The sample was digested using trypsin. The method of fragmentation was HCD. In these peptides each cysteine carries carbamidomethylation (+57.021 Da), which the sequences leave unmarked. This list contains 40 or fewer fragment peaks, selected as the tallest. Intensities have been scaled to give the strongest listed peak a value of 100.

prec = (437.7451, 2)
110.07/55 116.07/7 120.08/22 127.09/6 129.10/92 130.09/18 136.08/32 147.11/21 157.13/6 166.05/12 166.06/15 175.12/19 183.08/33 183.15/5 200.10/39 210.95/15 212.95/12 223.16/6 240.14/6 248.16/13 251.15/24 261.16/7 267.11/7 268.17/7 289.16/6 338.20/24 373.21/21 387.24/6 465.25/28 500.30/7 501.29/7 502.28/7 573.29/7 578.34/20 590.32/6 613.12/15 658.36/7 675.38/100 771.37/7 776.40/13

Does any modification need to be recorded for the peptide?
Modifications to report: none.

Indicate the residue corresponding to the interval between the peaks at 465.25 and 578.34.
They sit 113.09 apart, and that matches leucine or isoleucine (L/I) (residue mass 113.08).

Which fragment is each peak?
y_1 +K 147.11, y_2 +N 261.16, y_4 +GF 465.25, y_5 +L 578.34, y_6 +P 675.38, y_6++ 338.20, b_2 +AQ 200.10, y_1-H2O 129.10, y_1-NH3 130.09, y_6-NH3 658.36, b_2-NH3 183.08, PLG internal 268.17, imm F 120.08

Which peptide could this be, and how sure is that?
{"AQPLGFNK": "99%"}